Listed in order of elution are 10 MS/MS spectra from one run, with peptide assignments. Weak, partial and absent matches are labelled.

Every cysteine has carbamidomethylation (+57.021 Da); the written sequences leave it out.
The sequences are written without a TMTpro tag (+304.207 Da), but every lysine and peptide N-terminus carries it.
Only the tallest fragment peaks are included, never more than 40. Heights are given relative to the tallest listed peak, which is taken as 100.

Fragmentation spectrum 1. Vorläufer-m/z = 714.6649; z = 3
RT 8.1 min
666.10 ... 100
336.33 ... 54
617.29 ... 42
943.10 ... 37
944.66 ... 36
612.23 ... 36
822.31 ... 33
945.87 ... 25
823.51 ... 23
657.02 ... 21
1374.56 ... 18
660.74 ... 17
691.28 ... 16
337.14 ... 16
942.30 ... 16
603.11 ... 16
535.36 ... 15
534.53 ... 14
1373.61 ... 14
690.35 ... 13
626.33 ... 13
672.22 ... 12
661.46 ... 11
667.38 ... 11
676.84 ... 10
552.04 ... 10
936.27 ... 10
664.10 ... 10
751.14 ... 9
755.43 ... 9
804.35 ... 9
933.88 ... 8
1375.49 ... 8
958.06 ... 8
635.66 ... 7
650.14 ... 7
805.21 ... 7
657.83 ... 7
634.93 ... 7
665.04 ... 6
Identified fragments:
- 336.33: y6-H3PO4 2+
- 535.36: b2 or y10 2+
- 612.23: y12 2+
- 660.74: y13 2+
- 664.10: b3
- 751.14: b4 or y6-H2O
- 755.43: y16-H3PO4 2+
- 804.35: y16 2+ or b5-H2O
- 822.31: b5
- 1373.61: b12
- 1374.56: y14-NH3
- 1375.49: y14-NH3 iso1
Top candidate: TEESAPGPGGADAAS(+79.97)ERR
Match confidence: 0.90
Modifications: phosphorylation on S15
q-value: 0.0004
Order not fixed by the main ion series: T1-E3, S4-A5, G7-D12, A13-R18

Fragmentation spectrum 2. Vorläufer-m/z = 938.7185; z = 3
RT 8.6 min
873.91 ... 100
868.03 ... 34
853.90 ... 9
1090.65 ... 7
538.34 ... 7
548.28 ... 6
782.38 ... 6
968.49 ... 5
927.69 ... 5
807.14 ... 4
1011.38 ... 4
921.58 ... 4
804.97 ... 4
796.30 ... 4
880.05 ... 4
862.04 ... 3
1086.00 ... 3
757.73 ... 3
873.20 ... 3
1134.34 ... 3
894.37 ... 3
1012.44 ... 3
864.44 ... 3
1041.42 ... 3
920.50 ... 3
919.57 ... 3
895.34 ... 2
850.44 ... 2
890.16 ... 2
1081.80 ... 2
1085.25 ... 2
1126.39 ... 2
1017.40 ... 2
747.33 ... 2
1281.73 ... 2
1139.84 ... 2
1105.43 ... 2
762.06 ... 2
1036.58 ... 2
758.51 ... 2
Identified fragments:
- 538.34: y2
- 757.73: y10-H3PO4 2+
- 782.38: y4
- 864.44: y11 2+
- 920.50: b6
- 1011.38: y6
- 1012.44: y6 iso1
- 1126.39: y7
- 1134.34: y16 2+
Top candidate: QNGSNDS(+79.97)DRYS(+79.97)DNDEDSK
Match confidence: 0.60
Competing matches: QNGSNDS(+79.97)DRY(+79.97)SDNDEDSK [0.10]; QNGS(+79.97)NDSDRYS(+79.97)DNDEDSK [0.10]
These differ only in where the modification sits.

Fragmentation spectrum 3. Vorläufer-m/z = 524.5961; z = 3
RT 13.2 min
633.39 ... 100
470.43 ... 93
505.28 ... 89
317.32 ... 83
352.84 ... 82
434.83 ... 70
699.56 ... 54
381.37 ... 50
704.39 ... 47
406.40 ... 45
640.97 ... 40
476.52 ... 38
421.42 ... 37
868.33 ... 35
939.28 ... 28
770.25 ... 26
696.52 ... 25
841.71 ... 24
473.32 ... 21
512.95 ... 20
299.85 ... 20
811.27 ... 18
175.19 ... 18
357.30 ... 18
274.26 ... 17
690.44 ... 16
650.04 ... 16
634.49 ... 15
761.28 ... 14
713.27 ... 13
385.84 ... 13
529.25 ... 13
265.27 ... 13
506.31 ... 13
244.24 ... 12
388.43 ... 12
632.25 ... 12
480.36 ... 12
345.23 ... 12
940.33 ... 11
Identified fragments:
- 175.19: y1
- 265.27: y5 2+
- 274.26: y2
- 299.85: y6-H3PO4 2+
- 345.23: y3
- 357.30: y7-H3PO4 2+
- 385.84: y8-H3PO4 2+
- 406.40: y7 2+
- 421.42: y9-H3PO4 2+
- 434.83: y8 2+
- 470.43: y9 2+
- 473.32: b7-H3PO4 2+
- 505.28: b2
- 506.31: b2 iso1
- 529.25: y5
- 633.39: b3
- 634.49: b3 iso1
- 640.97: b10-H2O 2+
- 650.04: b10 2+
- 690.44: b11-H2O 2+
- 696.52: y6
- 699.56: b11 2+
- 704.39: b4
- 713.27: y7-H3PO4
- 761.28: b5
- 811.27: y7
- 868.33: y8
- 939.28: y9
- 940.33: y9 iso1
Top candidate: TVQAGDS(+79.97)PSAVR
Match confidence: 0.99
Modifications: phosphorylation on S7
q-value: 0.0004
Order not fixed by the main ion series: T1-V2, P8-S9

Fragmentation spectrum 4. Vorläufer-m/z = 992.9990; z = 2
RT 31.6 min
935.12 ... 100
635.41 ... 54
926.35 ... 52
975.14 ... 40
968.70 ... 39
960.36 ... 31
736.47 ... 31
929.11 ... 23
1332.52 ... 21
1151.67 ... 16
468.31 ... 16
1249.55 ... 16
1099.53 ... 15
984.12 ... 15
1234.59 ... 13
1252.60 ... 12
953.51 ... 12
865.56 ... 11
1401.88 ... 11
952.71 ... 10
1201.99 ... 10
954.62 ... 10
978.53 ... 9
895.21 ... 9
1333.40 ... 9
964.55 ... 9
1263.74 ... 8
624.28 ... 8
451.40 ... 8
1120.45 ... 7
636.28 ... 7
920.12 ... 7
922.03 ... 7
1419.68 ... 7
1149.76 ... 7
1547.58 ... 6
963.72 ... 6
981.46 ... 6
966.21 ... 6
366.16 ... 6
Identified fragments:
- 451.40: y1
- 468.31: b1
- 624.28: b3-H3PO4
- 635.41: y3
- 636.28: y3 iso1
- 736.47: y4
- 865.56: y5
- 978.53: y6
- 984.12: precursor-H2O 2+
- 1120.45: b7
- 1149.76: y8
- 1151.67: b8-H3PO4
- 1249.55: b8
- 1252.60: b9-H3PO4
- 1263.74: y9
- 1332.52: b9-H2O
- 1333.40: b9-H2O iso1
Top candidate: YSS(+79.97)NGNLETPSK
Match confidence: 0.85
Competing matches: YS(+79.97)SNGNLETPSK [0.15]
These differ only in where the modification sits.
Modifications: phosphorylation on S3
Order not fixed by the main ion series: S2-S3, G5-N6, P10-S11

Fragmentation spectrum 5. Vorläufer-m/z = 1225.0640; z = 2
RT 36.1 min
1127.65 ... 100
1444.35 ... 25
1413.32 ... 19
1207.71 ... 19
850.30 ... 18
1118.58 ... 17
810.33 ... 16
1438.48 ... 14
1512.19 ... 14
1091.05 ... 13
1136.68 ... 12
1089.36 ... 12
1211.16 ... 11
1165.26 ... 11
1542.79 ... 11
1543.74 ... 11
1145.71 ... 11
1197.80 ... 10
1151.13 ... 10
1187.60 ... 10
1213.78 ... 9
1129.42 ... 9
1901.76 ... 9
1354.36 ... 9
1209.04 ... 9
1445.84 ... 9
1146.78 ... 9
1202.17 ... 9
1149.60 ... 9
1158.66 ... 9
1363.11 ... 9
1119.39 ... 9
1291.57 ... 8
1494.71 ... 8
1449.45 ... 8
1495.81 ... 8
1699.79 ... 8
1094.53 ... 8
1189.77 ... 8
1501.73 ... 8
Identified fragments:
- 1118.58: b7
- 1119.39: b7 iso1
- 1187.60: b8-H3PO4
- 1445.84: y10
- 1542.79: y11
- 1543.74: y11 iso1
- 1699.79: b12
Top candidate: S(+79.97)YGSQPNS(+79.97)PTSEDLAK
Match confidence: 0.25
Competing matches: SYGS(+79.97)QPNS(+79.97)PTSEDLAK [0.20]; SY(+79.97)GSQPNS(+79.97)PTSEDLAK [0.10]; SYGS(+79.97)QPNSPTS(+79.97)EDLAK [0.05]
These differ only in where the modification sits.

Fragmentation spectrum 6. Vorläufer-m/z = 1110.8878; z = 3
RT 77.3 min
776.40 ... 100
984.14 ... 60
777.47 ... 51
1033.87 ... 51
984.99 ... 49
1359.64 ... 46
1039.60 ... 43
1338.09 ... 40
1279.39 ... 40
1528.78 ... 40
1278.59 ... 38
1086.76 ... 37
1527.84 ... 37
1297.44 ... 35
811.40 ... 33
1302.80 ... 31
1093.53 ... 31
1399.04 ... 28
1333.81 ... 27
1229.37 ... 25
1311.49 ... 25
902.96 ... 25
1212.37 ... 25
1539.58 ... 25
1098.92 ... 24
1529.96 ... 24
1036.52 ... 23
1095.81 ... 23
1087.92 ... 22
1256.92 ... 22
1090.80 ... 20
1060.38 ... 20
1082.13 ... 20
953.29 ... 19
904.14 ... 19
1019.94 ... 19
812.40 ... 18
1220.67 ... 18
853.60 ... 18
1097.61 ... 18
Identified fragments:
- 776.40: b4
- 777.47: b4 iso1
- 811.40: y4
- 812.40: y4 iso1
- 853.60: y13-H3PO4 2+ or y12 2+
- 984.14: b15 2+
- 1036.52: y7-H3PO4
- 1039.60: b16-H2O 2+
- 1060.38: y6-NH3
- 1098.92: b17 2+
- 1220.67: y19-H2O 2+
- 1229.37: y20-H3PO4 2+ or y19 2+
- 1278.59: y20 2+
- 1311.49: b9
- 1399.04: y22 2+
- 1527.84: b11
- 1528.78: b11 iso1
Top candidate: TQNQPPVLEDTPDNIETGS(+79.97)VCTKV
Match confidence: 0.60
Competing matches: TQNQPPVLEDTPDNIETGSVCT(+79.97)KV [0.20]; TQNQPPVLEDTPDNIET(+79.97)GSVCTKV [0.05]
These differ only in where the modification sits.

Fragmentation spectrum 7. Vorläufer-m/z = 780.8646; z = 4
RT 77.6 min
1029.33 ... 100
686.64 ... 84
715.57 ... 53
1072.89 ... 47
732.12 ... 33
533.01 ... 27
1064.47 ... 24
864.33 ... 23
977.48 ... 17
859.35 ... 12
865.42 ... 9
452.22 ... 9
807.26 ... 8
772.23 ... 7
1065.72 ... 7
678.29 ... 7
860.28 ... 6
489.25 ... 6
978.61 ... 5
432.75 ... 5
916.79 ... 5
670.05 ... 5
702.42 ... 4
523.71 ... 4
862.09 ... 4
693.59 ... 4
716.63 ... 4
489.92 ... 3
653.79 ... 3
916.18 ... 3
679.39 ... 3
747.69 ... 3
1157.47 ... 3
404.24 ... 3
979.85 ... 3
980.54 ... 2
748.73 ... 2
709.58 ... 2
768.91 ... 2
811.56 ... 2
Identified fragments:
- 452.22: b1
- 533.01: b7 2+
- 678.29: b3
- 679.39: b3 iso1
- 686.64: y18 3+
- 715.57: y19 3+
- 807.26: b4
- 859.35: y15 2+
- 864.33: b5
- 865.42: b5 iso1
- 977.48: b6
- 978.61: b6 iso1
- 980.54: y17 2+
- 1029.33: y18 2+
- 1064.47: b7
- 1072.89: y19 2+
- 1157.47: y21 2+
Top candidate: FPEEGISPQNPDS(+79.97)PGLSDLNCGHLR
Match confidence: 0.75
Competing matches: FPEEGISPQNPDSPGLS(+79.97)DLNCGHLR [0.15]
These differ only in where the modification sits.

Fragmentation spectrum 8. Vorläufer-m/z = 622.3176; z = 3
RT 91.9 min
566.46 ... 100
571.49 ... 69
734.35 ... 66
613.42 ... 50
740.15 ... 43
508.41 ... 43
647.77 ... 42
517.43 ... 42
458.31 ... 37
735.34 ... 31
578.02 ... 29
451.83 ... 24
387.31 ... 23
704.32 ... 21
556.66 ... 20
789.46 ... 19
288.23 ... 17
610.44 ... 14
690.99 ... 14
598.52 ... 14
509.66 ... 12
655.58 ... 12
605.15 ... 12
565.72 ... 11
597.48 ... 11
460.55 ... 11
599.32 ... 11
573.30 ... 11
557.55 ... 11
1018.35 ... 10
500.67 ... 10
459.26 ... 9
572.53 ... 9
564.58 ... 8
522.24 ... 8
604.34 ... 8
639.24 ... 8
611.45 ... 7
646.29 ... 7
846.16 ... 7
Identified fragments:
- 288.23: y2
- 387.31: y3
- 458.31: y4
- 459.26: y4 iso1
- 500.67: b6-H2O 2+
- 509.66: b6 2+
- 517.43: b7-H3PO4 2+
- 566.46: b7 2+
- 571.49: y5
- 572.53: y5 iso1
- 573.30: b2
- 647.77: b8 2+
- 655.58: b9-H3PO4 2+
- 690.99: b10-H3PO4 2+
- 704.32: b9 2+
- 734.35: y6
- 735.34: y6 iso1
- 740.15: b10 2+
- 789.46: b4 or b11 2+
- 846.16: b12 2+
- 1018.35: b6
Top candidate: TS(+79.97)SEDNLYLAVLR
Match confidence: 0.55
Competing matches: T(+79.97)SSEDNLYLAVLR [0.25]; TSS(+79.97)EDNLYLAVLR [0.20]
These differ only in where the modification sits.

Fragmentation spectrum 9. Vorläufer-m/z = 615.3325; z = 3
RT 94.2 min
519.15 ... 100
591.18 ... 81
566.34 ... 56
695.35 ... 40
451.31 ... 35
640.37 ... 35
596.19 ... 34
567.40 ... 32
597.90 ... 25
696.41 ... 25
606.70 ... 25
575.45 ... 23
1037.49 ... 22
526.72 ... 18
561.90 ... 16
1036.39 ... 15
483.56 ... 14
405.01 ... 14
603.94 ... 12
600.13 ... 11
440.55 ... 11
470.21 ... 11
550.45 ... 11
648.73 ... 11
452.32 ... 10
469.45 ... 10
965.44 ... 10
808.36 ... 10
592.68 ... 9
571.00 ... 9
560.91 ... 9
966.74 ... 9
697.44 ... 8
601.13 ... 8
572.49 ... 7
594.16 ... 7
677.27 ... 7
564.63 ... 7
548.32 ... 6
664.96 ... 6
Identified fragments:
- 405.01: y4 2+
- 440.55: y5 2+
- 451.31: y1
- 452.32: y1 iso1
- 483.56: b5 2+
- 519.15: b6 2+
- 548.32: y2-H2O
- 566.34: y2
- 575.45: b7 2+
- 591.18: b8-H3PO4 2+
- 648.73: b9-H3PO4 2+
- 664.96: y9-H3PO4 2+
- 677.27: y3-H2O
- 695.35: y3
- 808.36: y4
- 965.44: b5
- 1036.39: b6
Top candidate: IS(+79.97)PPWALEDK
Match confidence: 0.90
Competing matches: Y(+79.97)M(+15.99)LRANMIK [0.05]
More than one sequence is compatible with the scan.
Modifications: phosphorylation on S2
Order not fixed by the main ion series: I1-W5

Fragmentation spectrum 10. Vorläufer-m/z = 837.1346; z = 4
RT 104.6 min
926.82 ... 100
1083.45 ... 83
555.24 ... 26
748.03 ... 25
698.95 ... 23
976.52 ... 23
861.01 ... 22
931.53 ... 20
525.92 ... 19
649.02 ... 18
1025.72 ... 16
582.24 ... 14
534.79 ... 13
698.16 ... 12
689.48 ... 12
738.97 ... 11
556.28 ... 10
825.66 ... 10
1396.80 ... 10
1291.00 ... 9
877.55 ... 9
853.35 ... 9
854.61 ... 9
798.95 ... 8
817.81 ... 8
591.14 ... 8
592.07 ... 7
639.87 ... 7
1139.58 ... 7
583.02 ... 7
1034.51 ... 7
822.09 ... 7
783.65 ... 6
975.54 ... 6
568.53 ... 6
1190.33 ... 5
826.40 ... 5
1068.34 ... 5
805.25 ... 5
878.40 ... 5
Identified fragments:
- 534.79: b6 2+
- 555.24: y5
- 556.28: y5 iso1
- 826.40: y8
- 853.35: b4
- 926.82: y16 2+
- 1025.72: y18 2+
- 1068.34: b6
- 1083.45: y19 2+ or b7-H3PO4
- 1139.58: y20 2+
- 1190.33: y21 2+
- 1291.00: b20-H3PO4 2+
Top candidate: T(+79.97)FGYNTIDVVPAYEHY(+79.97)ANSALPGEPR
Match confidence: 0.40
Competing matches: T(+79.97)FGYNTIDVVPAY(+79.97)EHYANSALPGEPR [0.20]; T(+79.97)FGYNTIDVVPAYEHYANS(+79.97)ALPGEPR [0.15]; TFGY(+79.97)NTIDVVPAYEHY(+79.97)ANSALPGEPR [0.10]
These differ only in where the modification sits.

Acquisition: Sample source (organism): Mus musculus. The study asks which genetic factors drive protein phosphorylation across genetically diverse mice. Heart, kidney and liver from one male and one female mouse of each of 58 Collaborative Cross strains were profiled for proteins, phosphopeptides and transcripts. Phosphorylation QTL were mapped and mediation analysis identified kinases and other regulators. Each run is a TMT multiplex of many mice. Sample details: strain: Collaborative Cross strains (mixed in multiplex); material: kidney; treatment: fasted 6 hours; extract: Fe-NTA phosphopeptide enrichment; multiplexed samples: male and female mice of 58 Collaborative Cross strains plus pooled reference. Cleaved with trypsin. For these spectra the fragmentation method was CID. The fragment scans are low resolution (about ±0.5 m/z).